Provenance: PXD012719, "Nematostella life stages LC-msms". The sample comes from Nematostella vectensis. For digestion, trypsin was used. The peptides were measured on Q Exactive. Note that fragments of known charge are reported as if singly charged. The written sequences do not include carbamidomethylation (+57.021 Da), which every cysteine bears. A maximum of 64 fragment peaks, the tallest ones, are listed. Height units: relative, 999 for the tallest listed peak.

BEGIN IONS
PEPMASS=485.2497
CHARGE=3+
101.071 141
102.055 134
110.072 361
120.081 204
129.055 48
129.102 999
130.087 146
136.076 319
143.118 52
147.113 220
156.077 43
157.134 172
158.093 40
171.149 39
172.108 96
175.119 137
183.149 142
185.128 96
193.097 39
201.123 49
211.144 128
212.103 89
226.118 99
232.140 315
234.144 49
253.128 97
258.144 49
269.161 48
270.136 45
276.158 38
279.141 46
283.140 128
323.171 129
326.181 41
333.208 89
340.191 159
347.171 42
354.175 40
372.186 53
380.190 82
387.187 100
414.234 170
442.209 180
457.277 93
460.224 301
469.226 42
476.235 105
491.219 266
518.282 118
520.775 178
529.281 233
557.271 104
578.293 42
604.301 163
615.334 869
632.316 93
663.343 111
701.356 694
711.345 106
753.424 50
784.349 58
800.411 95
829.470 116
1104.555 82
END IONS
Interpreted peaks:
y_1-H2O: 129.102
y_5: 615.334
b_4: 460.224
a_5: 529.281
y_1: 147.113
b_4-H2O: 442.209
y_1-NH3: 130.087
imm Q: 101.071
imm E: 102.055
int(PGQ): 283.140
y_4: 518.282
b_7: 711.345
b_5: 557.271
y_3-H2O: 387.187
y_7: 800.411
int(PPGQ): 380.190
y_2-H2O: 258.144
b_5++: 279.141
b_5-H2O++: 270.136
b_7-H2O++: 347.171
int(PLEE): 469.226
y_2: 276.158
Matches:
1) KM[+15.9949]PSPPGQPLEEK (good, 95%)
Formula: C63H104N16O21S
Calculated monoisotopic mass: 1452.7283 Da
Observed mass: 1452.727 Da
Order taken from the database: K1-S4, L10-E11